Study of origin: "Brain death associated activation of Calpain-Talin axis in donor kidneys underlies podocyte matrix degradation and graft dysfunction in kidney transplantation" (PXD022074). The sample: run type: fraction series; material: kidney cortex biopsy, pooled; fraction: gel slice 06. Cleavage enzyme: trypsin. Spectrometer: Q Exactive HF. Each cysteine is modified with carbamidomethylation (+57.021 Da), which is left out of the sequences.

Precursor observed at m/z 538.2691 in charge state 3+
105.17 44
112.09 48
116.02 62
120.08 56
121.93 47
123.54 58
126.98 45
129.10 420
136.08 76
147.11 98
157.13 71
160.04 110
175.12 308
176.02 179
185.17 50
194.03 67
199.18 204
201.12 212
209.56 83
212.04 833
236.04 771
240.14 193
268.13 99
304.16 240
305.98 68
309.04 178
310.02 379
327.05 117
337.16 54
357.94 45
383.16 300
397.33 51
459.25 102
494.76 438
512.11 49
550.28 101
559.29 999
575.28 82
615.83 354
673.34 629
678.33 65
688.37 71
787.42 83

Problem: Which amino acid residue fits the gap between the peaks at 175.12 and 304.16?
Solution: The step is 129.04; glutamate (E) has residue mass 129.04 and matches it.

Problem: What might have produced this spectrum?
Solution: (pyro)-QGVDIEAARKEEER [99%]

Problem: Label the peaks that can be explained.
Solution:
mz,ion
112.09,Imm-R-NH3
175.12,y1
240.14,a3
268.13,b3
304.16,y2
383.16,b4
459.25,y7++
494.76,y8++
550.28,y9-H2O++
559.29,y9++
615.83,y10++
673.34,y11++

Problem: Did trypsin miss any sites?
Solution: The peptide has 2, after R9 and K10.

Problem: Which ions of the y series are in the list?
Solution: y1, y2, y7, y8, y9, y10 and y11.

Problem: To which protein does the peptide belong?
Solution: Protein phosphatase 1 regulatory subunit 12A (PPP1R12A, O14974), residues 162 to 175.